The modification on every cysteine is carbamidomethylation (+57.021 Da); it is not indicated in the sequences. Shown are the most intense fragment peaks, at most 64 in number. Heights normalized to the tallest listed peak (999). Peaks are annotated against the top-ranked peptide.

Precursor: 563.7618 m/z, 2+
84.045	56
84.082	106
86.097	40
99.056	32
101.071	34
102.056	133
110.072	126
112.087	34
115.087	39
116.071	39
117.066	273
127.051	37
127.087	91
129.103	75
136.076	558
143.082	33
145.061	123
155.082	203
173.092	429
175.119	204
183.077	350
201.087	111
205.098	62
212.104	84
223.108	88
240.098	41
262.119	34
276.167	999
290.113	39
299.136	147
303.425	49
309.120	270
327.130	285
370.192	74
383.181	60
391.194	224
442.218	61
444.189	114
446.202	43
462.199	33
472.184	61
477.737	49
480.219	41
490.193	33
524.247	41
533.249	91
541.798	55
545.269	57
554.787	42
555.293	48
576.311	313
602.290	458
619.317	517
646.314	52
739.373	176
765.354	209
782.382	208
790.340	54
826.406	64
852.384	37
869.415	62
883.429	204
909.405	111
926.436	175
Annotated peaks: none made
Match: no reliable match
Neutral mass: 1125.509 Da

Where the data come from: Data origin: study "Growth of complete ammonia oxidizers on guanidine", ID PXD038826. The biological material was derived from Candidatus Nitrospira inopinata. The protein sample was treated with trypsin for digestion. Measured on Q Exactive HF (HCD).